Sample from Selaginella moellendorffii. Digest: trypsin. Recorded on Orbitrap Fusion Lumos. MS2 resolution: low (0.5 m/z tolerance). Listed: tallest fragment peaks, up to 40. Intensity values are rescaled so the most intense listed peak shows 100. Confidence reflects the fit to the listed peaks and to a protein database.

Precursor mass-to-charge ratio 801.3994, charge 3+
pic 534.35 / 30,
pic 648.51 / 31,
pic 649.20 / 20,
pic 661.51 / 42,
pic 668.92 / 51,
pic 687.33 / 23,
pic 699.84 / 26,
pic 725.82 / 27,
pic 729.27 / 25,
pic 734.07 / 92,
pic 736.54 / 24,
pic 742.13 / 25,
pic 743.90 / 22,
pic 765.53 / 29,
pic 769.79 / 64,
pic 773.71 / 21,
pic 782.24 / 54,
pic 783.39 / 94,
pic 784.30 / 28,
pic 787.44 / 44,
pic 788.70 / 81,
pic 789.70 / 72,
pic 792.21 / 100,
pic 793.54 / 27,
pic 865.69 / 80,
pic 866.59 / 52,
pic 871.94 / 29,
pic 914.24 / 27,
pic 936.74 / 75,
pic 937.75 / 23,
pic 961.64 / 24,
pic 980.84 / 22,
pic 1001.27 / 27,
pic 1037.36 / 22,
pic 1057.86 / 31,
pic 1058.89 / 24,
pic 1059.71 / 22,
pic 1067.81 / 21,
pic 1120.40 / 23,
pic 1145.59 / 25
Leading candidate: IPVQAHFGELDQMAGFSDVAAAK
Conf.: probable
PTMs: none
Chemical formula: C107H164N28O33S
Calculated mass: 2401.1736 Da
Precursor error: +1.1 ppm
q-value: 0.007
Protein match: Dienelactone hydrolase domain-containing protein (SELMODRAFT_270519, D8R3G9)
Protein positions: 153-175
Observed mass: 2401.176 Da
Order not shown by the fragments: I1-F7, G8-Q12, G15-F16, S17-A20, A21-K23
What each peak is:
pic 534.35 / 30 "y11 2+",
pic 648.51 / 31 "n/a",
pic 649.20 / 20 "n/a",
pic 661.51 / 42 "y7",
pic 668.92 / 51 "n/a",
pic 687.33 / 23 "n/a",
pic 699.84 / 26 "n/a",
pic 725.82 / 27 "n/a",
pic 729.27 / 25 "n/a",
pic 734.07 / 92 "b13 2+",
pic 736.54 / 24 "n/a",
pic 742.13 / 25 "n/a",
pic 743.90 / 22 "n/a",
pic 765.53 / 29 "n/a",
pic 769.79 / 64 "b14 2+",
pic 773.71 / 21 "n/a",
pic 782.24 / 54 "n/a",
pic 783.39 / 94 "n/a",
pic 784.30 / 28 "n/a",
pic 787.44 / 44 "n/a",
pic 788.70 / 81 "n/a",
pic 789.70 / 72 "n/a",
pic 792.21 / 100 "n/a",
pic 793.54 / 27 "b7",
pic 865.69 / 80 "y9",
pic 866.59 / 52 "y9 13C",
pic 871.94 / 29 "n/a",
pic 914.24 / 27 "n/a",
pic 936.74 / 75 "y10",
pic 937.75 / 23 "y10 13C",
pic 961.64 / 24 "b9-H2O",
pic 980.84 / 22 "n/a",
pic 1001.27 / 27 "n/a",
pic 1037.36 / 22 "n/a",
pic 1057.86 / 31 "b20 2+",
pic 1058.89 / 24 "n/a",
pic 1059.71 / 22 "n/a",
pic 1067.81 / 21 "y11",
pic 1120.40 / 23 "n/a",
pic 1145.59 / 25 "n/a"